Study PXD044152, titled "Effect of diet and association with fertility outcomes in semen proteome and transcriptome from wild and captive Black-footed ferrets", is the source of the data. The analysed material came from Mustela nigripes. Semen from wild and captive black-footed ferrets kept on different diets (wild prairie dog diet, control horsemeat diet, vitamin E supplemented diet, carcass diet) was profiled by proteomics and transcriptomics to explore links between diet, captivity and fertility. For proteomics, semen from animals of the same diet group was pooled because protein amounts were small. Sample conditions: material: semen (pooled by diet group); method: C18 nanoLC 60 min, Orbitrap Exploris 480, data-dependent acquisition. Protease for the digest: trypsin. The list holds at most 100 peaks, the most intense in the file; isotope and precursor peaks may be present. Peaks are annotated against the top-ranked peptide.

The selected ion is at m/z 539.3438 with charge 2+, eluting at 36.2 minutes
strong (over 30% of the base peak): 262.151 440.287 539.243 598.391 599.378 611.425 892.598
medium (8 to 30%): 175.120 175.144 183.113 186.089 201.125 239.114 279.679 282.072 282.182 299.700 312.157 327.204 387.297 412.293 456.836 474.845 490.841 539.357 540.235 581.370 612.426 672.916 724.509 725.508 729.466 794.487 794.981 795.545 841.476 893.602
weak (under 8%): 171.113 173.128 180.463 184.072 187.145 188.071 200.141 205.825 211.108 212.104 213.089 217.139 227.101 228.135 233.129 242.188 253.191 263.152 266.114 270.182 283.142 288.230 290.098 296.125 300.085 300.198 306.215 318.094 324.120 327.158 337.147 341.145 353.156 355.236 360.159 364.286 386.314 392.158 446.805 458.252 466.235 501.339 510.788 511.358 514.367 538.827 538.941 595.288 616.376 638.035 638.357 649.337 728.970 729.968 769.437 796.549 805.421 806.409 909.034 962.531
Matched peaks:
y1 +R	175.12
y4 +ILI	514.37
y5 +P	611.43
y5++	306.22
y6 +L	724.51
y7 +A	795.55
y8 +P	892.60
y8++	446.81
b2 +AN	186.09
b3 +P	283.14
b3-NH3	266.11
b4-NH3	337.15
internal PAL	282.18
y5 isotope	612.43
y6 isotope	725.51
y7 isotope	796.55
y8 isotope	893.60
Possible peptides:
1) ANPALPILIR (0.99)
Modified residues: none
Chemical formula: C50H88N14O12
Calculated monoisotopic mass: 1076.6706 Da
Explained intensity: 29%
Bonds covered: 6 of 9
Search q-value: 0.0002
Neutral mass: 1076.673 Da
Residues whose order the peaks leave open: A1-N2